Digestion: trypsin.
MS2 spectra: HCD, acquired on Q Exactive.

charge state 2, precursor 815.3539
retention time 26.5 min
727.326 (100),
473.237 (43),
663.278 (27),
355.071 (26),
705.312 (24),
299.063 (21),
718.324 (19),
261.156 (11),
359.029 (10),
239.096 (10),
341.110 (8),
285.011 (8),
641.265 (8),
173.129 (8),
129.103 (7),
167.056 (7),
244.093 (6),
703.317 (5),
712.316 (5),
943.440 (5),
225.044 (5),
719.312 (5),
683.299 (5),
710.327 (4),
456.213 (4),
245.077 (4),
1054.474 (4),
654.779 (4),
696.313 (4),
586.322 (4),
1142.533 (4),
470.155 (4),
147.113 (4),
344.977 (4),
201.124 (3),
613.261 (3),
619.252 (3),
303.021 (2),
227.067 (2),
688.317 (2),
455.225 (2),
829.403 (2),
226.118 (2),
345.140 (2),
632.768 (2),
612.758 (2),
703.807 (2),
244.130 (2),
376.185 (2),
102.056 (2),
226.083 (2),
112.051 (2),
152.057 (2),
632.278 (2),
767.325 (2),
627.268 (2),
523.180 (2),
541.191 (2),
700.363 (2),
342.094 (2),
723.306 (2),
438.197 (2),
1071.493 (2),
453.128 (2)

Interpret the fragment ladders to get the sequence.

Neutral precursor mass: 1628.693 Da, from m/z 815.3539 at charge 2+.

y-ion ladder, read starting at the C-terminus, from H2O plus a proton (19.018):
y1 147.113: +128.095 = K
y2 261.156: +114.043 = N
y3 376.185: +115.029 = D
y4 473.237: +97.052 = P
y5 586.322: +113.085 = L/I
y6 700.363: +114.041 = N
y7 829.403: +129.040 = E
y8 943.440: +114.037 = N
y9 1071.493: +128.053 = Q
y10 1142.533: +71.040 = A
Spacing between the final y ion and MH+: 487.17 = an unread stretch

Putting the steps together: [gap 487.17]AQNENLPDNK. This is not a full sequence. I and L are not distinguished.

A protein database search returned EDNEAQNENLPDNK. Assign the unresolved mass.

487.17 Da is EDNE, whose residues add up to 487.155.
Total: 1628.691 Da calculated, 1628.693 Da from the precursor.

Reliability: 99%
Labelled peaks: y4 473.237 | y2 261.156 | b3-H2O 341.110 | y1-H2O 129.103 | y8 943.440 | y4-NH3 456.213 | b2 245.077 | y9-NH3 1054.474 | y5 586.322 | y10 1142.533 | b4-H2O 470.155 | y1 147.113 | b2-H2O 227.067 | y4-H2O 455.225 | y7 829.403 | y2-NH3 244.130 | y3 376.185 | a1 102.056 | b5-H2O 541.191 | y6 700.363 | b3-NH3 342.094 | y9 1071.493